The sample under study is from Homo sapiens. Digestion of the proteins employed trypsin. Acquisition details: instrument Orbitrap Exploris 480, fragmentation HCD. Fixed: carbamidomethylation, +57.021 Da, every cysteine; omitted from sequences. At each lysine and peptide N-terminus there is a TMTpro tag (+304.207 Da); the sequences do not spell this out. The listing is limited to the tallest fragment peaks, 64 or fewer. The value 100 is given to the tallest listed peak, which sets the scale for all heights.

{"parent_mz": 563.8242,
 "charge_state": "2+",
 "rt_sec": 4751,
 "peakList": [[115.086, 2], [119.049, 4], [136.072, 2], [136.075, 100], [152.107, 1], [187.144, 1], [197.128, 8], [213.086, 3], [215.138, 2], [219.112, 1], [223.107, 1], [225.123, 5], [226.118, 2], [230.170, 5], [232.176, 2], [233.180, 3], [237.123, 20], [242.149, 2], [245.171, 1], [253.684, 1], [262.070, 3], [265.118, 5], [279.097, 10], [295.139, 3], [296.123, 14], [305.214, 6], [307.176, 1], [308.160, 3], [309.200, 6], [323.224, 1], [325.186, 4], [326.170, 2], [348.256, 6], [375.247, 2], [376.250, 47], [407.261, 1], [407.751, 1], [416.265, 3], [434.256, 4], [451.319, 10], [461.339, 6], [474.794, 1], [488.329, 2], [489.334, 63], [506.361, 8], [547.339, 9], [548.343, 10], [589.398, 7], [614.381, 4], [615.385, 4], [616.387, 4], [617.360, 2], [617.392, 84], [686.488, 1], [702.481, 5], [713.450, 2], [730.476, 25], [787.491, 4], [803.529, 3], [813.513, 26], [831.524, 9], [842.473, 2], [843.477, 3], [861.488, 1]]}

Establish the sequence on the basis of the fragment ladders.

The precursor appears at m/z 563.8242 with charge 2+; its neutral mass is 1125.634 Da.

b ions, from the N-terminus, starting at a proton (1.007):
b1 376.250: +375.243 = A with the terminal +304.21
b2 489.334: +113.084 = L/I
b3 617.392: +128.058 = Q
b4 730.476: +113.084 = L/I
b5 831.524: +101.048 = T
Between the last b ion and the whole peptide (MH+ - H2O): 277.11 = tentatively N + Y, order unknown

These steps get as far as ALQLT<gap 277.11>, leaving the gaps open. Any L could be I.

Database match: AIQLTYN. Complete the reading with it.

The gap of 277.11 is YN, calculated 277.106.
Whole peptide: calculated 1125.635 Da, measured 1125.634.

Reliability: 90%
Identified fragments:
imm(Y) 136.075
LT-CO internal 187.144
LT-H2O internal 197.128
LT internal 215.138
TY-CO internal 237.123
IQ internal 242.149
TY internal 265.118
y2-NH3 279.097
y2 296.123
cleaved tag 305.214
a1 348.256
b1 376.250
a2 461.339
b2 489.334
a3 589.398
b3 617.392
a4 702.481
b4-NH3 713.450
b4 730.476
a5 803.529
b5-H2O 813.513
b5 831.524